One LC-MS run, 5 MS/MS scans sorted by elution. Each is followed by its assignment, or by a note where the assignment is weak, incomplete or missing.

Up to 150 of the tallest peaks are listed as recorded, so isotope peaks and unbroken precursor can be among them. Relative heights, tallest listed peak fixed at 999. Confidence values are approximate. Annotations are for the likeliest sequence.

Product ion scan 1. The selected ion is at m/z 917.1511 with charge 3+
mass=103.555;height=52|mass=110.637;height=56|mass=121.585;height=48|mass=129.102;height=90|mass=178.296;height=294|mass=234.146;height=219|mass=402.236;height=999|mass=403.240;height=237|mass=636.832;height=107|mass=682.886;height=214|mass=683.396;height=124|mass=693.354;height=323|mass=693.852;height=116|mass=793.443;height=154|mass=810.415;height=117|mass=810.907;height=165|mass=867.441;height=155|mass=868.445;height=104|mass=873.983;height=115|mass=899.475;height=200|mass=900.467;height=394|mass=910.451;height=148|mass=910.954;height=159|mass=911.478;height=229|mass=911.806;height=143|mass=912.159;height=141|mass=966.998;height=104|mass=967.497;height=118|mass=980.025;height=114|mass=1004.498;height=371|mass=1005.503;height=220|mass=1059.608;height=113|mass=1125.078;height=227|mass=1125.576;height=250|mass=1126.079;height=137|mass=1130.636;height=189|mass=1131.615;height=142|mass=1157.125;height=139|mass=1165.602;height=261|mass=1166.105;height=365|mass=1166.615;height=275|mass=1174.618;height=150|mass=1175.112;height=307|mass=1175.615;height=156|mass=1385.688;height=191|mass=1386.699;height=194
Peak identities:
y2 +SK	234.146
y4 +PA	402.236
y10	1059.608
y11 +A	1130.636
y13++ +PH	682.886
b7	867.441
b8 +H	1004.498
b12	1385.688
b12++	693.354
b14++ +PH	810.415
b16++ +AE	910.451
b17++ +I	966.998
b20++ +STK	1125.078
b21++ +V	1174.618
y1-H2O	129.102
b21-H2O++	1165.602
precursor-NH3+++	911.478
y4 13C	403.240
b12++ 13C	693.852
b7 13C	868.445
b16++ 13C	910.954
precursor-NH3+++ 13C	911.806
b17++ 13C	967.497
b8 13C	1005.503
b20++ 13C	1125.576
b20++ 13C2	1126.079
b21-H2O++ 13C	1166.105
b21-H2O++ 13C2	1166.615
b21++ 13C	1175.112
b21++ 13C2	1175.615
b12 13C	1386.699
Peptide: EQDQRPLHPVANPHAEISTKVPASK
Estimated probability: 90%
Mass error: +0.3 ppm
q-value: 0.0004
Protein: Cell growth-regulating nucleolar protein (LYAR, Q9NX58)

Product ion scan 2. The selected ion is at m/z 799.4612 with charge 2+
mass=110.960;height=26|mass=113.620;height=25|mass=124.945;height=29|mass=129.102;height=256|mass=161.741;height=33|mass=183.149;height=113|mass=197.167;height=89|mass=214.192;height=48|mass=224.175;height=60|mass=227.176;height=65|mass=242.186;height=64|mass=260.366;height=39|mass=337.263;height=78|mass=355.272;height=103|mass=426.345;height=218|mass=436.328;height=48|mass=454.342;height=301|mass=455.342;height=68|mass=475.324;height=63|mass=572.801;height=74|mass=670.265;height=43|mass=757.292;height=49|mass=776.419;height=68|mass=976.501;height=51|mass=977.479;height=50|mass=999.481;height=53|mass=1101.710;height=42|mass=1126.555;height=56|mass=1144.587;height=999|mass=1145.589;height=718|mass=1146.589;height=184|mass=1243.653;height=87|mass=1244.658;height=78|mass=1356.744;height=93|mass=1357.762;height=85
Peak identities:
y4	475.324
y7 +GED	776.419
y9 +AE	976.501
y11 +PA	1144.587
y11++	572.801
y12 +V	1243.653
y13 +L	1356.744
b2 +KL	242.186
b3 +L	355.272
b4 +V	454.342
y1-H2O	129.102
b2-H2O	224.175
b3-H2O	337.263
b4-H2O	436.328
a2	214.192
a4	426.345
internal LL	227.176
b4 13C	455.342
y11 13C	1145.589
y11 13C2	1146.589
y12 13C	1244.658
Peptide: KLLVPAAEGEDSLKK
Estimated probability: 90%
Mass error: -0.5 ppm
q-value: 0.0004
Protein: KH domain-containing RNA-binding protein QKI (QKI, Q96PU8)

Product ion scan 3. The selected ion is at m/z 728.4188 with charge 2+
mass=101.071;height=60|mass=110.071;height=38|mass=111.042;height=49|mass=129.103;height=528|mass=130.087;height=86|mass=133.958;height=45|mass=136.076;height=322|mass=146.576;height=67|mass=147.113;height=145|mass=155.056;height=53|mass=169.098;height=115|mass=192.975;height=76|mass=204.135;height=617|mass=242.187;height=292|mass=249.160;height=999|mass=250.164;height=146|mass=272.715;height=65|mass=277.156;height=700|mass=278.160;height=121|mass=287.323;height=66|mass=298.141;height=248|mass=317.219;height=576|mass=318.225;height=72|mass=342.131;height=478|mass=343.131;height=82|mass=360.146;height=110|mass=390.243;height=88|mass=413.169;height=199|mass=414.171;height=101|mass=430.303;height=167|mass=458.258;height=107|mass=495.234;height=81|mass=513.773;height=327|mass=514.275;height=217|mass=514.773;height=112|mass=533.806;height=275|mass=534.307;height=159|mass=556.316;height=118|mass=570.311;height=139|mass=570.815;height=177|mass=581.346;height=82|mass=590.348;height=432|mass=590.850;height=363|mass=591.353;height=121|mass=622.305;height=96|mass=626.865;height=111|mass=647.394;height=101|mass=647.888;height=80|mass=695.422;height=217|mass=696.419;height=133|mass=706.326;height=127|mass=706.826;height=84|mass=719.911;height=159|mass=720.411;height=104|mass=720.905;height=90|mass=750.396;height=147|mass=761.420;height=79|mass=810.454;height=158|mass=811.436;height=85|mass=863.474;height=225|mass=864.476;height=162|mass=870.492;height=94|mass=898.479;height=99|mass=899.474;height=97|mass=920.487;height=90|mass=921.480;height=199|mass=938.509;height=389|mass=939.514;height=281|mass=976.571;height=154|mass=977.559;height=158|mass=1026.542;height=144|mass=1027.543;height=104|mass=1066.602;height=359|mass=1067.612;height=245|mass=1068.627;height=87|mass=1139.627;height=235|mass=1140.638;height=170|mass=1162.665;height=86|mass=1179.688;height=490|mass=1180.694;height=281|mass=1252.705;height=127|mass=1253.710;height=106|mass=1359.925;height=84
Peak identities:
y1 +K	147.113
y2 +G	204.135
y3 +L	317.219
y4 +I	430.303
y6 +HQ	695.422
y7 +D	810.454
y8 +Q	938.509
y9 +K	1066.602
y9++	533.806
y10 +L	1179.688
y10++	590.348
b2 +YI	277.156
b3 +L	390.243
b6 +KQD	761.420
b7 +H	898.479
b8 +Q	1026.542
b8++	513.773
b9 +I	1139.627
b9++	570.311
b10 +L	1252.705
b10++	626.865
y1-H2O	129.103
y1-NH3	130.087
y8-H2O	920.487
y8-NH3	921.480
y10-NH3	1162.665
y10-H2O++	581.346
a2	249.160
a7	870.492
precursor-NH3++	719.911
internal LK	242.187
Imm-Q	101.071
Imm-H	110.071
Imm-Y	136.076
a2 13C	250.164
b2 13C	278.160
y3 13C	318.225
b8++ 13C	514.275
b8++ 13C2	514.773
y9++ 13C	534.307
b9++ 13C	570.815
y10++ 13C	590.850
y10++ 13C2	591.353
y6 13C	696.419
precursor-NH3++ 13C	720.411
b7 13C	899.474
y8 13C	939.514
b8 13C	1027.543
y9 13C	1067.612
b9 13C	1140.638
y10 13C	1180.694
b10 13C	1253.710
Peptide: YILKQDHQILGK
Estimated probability: 99%
Mass error: -1.0 ppm
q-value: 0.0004
Protein: TATA box-binding protein-associated factor RNA polymerase I subunit A (TAF1A, Q15573)

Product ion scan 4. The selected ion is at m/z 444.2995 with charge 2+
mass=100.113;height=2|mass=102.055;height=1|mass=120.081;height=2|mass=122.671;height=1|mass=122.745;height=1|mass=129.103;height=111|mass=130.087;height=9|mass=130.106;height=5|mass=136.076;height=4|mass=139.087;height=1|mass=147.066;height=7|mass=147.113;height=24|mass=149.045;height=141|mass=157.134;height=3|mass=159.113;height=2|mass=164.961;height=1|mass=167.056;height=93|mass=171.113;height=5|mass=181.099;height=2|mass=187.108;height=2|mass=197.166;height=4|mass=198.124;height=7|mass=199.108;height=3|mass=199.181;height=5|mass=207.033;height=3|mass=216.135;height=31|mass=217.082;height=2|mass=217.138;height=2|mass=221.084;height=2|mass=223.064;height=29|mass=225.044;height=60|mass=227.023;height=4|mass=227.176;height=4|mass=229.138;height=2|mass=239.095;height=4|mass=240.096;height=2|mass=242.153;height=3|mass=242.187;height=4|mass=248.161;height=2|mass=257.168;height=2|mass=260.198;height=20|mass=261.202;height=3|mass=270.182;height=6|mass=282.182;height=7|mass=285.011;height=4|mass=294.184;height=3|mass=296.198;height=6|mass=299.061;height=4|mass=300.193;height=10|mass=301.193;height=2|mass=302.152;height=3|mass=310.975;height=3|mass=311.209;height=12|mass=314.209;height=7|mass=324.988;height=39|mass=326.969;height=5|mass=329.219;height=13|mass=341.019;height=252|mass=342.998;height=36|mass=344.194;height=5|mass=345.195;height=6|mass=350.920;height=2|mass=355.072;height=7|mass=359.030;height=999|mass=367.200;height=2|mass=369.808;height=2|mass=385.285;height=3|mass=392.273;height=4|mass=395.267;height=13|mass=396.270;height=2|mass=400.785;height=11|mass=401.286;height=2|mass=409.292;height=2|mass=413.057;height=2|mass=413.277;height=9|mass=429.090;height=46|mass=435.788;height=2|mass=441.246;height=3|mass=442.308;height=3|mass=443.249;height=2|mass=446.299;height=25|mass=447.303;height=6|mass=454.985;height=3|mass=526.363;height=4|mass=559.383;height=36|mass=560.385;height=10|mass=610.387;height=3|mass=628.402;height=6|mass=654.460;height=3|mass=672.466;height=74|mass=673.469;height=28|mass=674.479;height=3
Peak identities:
y1 +K	147.113
y2 +L	260.198
y4 +SV	446.299
y5 +I	559.383
y6 +L	672.466
y7++ +K	400.785
b2 +SK	216.135
b3 +L	329.219
b4 +I	442.308
b6 +SV	628.402
y1-H2O	129.103
y1-NH3	130.087
y2-H2O	242.187
y6-H2O	654.460
y7-NH3++	392.273
b2-H2O	198.124
b2-NH3	199.108
b3-H2O	311.209
precursor-NH3++	435.788
y1-H2O 13C	130.106
b2 13C	217.138
y2 13C	261.202
y7++ 13C	401.286
y4 13C	447.303
y5 13C	560.385
y6 13C	673.469
Peptide: SKLISVLK
Estimated probability: 90%
Mass error: -0.8 ppm
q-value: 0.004
Protein: TATA box-binding protein-associated factor RNA polymerase I subunit A (TAF1A, Q15573)

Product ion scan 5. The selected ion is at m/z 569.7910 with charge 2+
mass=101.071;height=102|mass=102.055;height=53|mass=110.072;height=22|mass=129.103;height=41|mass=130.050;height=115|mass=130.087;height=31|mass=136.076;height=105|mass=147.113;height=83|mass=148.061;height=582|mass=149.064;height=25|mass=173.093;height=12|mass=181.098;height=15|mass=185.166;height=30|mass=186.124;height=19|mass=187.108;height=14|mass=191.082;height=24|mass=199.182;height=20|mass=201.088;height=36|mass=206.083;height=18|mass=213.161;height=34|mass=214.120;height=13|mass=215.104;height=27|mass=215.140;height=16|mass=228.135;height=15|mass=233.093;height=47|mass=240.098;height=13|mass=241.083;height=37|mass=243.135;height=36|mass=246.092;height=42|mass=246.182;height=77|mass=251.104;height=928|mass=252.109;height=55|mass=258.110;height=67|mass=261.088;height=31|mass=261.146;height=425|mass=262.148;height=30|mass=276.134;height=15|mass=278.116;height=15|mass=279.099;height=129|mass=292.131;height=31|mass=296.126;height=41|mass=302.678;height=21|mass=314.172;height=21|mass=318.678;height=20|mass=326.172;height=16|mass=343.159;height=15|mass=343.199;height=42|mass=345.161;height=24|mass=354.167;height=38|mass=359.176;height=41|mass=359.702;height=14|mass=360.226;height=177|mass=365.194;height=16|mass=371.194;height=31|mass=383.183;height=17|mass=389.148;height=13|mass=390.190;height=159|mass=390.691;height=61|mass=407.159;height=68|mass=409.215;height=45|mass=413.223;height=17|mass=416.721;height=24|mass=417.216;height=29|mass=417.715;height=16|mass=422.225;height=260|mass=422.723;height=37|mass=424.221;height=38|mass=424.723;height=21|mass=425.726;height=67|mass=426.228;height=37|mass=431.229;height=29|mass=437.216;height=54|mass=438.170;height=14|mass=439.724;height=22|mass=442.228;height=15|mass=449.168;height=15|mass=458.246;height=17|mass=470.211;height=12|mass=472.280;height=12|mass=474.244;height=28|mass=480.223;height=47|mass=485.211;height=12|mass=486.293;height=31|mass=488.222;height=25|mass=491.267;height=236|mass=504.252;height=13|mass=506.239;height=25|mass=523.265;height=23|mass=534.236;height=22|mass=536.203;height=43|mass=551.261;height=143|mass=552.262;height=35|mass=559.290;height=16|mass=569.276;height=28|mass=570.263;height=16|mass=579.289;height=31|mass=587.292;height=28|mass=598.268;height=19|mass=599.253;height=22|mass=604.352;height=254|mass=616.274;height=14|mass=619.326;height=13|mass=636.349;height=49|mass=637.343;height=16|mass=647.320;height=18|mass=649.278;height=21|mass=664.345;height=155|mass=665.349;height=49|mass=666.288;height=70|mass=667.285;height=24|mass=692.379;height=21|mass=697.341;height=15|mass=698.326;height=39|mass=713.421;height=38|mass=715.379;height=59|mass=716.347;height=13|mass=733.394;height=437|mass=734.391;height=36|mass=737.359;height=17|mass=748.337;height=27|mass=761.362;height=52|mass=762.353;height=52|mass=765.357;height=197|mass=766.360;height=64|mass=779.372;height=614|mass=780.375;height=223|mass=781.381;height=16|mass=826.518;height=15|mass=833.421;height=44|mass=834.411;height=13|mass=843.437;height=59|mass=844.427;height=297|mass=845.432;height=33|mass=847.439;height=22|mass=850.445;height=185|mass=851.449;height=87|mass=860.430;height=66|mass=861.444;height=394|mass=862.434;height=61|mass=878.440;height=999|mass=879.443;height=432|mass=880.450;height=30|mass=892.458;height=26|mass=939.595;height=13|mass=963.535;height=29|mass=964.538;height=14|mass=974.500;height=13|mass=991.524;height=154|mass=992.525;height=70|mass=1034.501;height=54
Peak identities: nothing assigned
Peptide: no confident match
Some peaks fit a peptide that may have been co-isolated: DYQELMNVK (2+), giving y1 147.113, y2 246.182, b2 279.099, y3 360.226, b3 407.159, y4 491.267, y5 604.352, b5 649.278, y6 733.394, y7 861.444

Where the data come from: The sample derives from Homo sapiens. The sample: strain: HepG2; material: cell lysate; extract: biotinylated RNA probe streptavidin pull-down; fraction: gel band 05. Digestion enzyme: trypsin. Instrument of acquisition: Orbitrap Fusion Lumos.